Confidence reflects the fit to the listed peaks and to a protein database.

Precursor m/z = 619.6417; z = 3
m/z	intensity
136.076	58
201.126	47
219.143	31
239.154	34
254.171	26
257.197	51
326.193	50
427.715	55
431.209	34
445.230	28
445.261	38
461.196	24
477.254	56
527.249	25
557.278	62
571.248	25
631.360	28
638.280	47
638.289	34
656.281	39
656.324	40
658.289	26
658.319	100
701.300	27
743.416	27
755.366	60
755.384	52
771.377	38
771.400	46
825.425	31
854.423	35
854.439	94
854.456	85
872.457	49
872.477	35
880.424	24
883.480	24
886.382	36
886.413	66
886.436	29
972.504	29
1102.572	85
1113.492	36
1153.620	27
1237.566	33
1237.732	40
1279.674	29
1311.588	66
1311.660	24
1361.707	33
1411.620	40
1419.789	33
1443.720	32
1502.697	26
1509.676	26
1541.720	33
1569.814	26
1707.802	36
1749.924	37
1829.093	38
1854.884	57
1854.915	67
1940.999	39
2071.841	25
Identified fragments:
527.249  y5
755.366  y7 +VE
886.413  y8 +M
557.278  b5
658.319  b6 +T
771.400  b7 +I
872.457  b8 +T
1102.572  b10 +VM
638.289  y6-H2O
854.439  b8-H2O
427.715  b8-H2O(2+)
477.254  b9-H2O(2+)
1707.802  b16-H2O
854.423  b16-H2O(2+)
Putative peptide: RPSTDTITVMVENSHGL
How sure: fairly high, 90%
Mods: none | Theoretical neutral mass: 1855.9098 Da | Mass error: -3.5 ppm | Share of listed intensity explained: 31% | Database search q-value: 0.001

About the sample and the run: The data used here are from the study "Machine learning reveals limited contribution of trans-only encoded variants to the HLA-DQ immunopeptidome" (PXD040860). The biological material was derived from Homo sapiens. These peptides were analyzed without prior protease digestion. Acquired on TripleTOF 5600.